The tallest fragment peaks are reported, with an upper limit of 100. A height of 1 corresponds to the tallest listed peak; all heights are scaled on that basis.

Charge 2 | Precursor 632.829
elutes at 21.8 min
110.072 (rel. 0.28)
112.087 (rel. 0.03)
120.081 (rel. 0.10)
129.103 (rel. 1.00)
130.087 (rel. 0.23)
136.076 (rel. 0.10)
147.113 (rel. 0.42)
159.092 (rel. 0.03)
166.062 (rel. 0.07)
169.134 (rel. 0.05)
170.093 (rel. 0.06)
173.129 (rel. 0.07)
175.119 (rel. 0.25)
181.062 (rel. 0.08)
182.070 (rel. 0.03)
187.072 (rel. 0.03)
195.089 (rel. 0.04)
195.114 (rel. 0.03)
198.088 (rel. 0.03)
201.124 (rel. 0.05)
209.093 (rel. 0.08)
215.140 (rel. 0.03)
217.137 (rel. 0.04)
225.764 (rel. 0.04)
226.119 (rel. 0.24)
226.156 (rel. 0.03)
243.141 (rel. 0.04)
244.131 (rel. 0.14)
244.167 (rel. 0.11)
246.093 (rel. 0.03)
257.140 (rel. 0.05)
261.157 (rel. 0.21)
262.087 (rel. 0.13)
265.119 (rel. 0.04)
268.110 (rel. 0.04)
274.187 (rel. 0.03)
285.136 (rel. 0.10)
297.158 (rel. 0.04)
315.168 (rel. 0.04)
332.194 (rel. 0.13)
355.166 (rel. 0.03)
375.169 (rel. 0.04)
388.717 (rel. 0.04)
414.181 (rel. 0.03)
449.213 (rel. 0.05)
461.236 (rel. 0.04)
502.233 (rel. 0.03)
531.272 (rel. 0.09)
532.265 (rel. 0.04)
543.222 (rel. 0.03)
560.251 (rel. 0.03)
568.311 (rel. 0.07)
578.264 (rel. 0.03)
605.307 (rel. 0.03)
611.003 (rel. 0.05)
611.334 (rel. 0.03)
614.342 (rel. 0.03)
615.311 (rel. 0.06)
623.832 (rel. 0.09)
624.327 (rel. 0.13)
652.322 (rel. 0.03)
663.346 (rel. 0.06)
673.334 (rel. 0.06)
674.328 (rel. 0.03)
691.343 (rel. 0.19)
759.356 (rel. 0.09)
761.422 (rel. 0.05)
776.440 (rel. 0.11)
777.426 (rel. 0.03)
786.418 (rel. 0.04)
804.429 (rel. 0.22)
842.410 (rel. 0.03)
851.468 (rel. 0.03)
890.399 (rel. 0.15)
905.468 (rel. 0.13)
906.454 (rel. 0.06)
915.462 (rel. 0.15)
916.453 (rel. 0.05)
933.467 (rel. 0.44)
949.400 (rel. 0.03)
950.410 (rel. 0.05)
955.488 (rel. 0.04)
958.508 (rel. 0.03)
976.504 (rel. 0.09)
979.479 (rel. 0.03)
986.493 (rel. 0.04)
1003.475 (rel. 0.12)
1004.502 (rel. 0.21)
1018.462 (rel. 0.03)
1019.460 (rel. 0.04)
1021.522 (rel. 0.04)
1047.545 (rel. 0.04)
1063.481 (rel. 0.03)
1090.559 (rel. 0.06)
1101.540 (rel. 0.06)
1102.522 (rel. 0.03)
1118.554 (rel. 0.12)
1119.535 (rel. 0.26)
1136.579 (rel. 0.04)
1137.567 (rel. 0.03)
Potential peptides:
1. EYRELIEANK - confident, 99%
Mods: none
Molecular formula: C55H89N15O19
Theoretical neutral mass: 1263.6459 Da
Intensity explained: 50%
Backbone bonds with an ion: 8 of 9
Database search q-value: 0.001
Identified fragments:
129.103 y1-H2O
933.467 b7
147.113 y1
130.087 y1-NH3
804.429 b6
1004.502 b8
261.157 y2
691.343 b5
915.462 b7-H2O
244.131 y2-NH3
332.194 y3
624.327 parent-NH3^2+
1118.554 b9
136.076 imm(Y)
623.832 parent-H2O^2+
568.311 y9^2+
663.346 a5
1090.559 a9
1101.540 b9-NH3
673.334 b5-H2O
916.453 b7-NH3
449.213 b3
786.418 b6-H2O
315.168 y3-NH3
986.493 b8-H2O
265.119 a2
461.236 y4
112.087 imm(R-NH3)
578.264 b4
560.251 b4-H2O

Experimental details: The protein sample was treated with trypsin for digestion. Fragmentation was carried out by HCD.